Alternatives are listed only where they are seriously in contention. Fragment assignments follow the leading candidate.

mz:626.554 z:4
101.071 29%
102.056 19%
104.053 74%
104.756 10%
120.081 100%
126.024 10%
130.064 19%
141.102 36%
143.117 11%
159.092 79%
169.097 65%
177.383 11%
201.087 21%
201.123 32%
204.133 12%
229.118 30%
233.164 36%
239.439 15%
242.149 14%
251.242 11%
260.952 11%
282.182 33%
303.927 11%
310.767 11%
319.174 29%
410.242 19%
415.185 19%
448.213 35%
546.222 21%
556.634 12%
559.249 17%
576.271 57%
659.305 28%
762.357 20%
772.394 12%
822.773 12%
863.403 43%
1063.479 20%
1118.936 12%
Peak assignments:
  159.092 immonium W
  104.053 immonium M
  169.097 internal-PA
  576.271 y5
  863.403 y7
  141.102 internal-PA-CO
  448.213 y4
  282.182 internal-PAL
  201.123 a2
  229.118 b2
  101.071 immonium Q
  319.174 y3
  659.305 b6
  201.087 internal-AE
  1063.479 y9
  762.357 y6
  102.056 immonium E
  410.242 internal-PALQ
  415.185 internal-DAVE
  559.249 y5-NH3
  242.149 internal-LQ
  772.394 b7
Possible sequences:
1) IDAVEMLMPALQQAETWQESGR, 0.90
Modifications: none | Elemental formula: C107H171N29O36S2 | Calculated monoisotopic mass: 2502.1883 Da | Backbone bonds with an ion: 9 of 21 | Observed mass: 2502.187 Da

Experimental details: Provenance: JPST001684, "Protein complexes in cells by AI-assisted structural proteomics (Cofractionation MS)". This sample is of Bacillus subtilis subsp. subtilis str. 168 origin. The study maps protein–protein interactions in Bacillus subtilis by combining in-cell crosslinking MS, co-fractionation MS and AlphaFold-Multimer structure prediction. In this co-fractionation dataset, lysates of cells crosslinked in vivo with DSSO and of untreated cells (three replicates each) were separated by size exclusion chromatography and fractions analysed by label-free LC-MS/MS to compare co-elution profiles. The sample: strain: 168. Peptides were generated by digestion with trypsin. For these measurements the instrument was Q Exactive.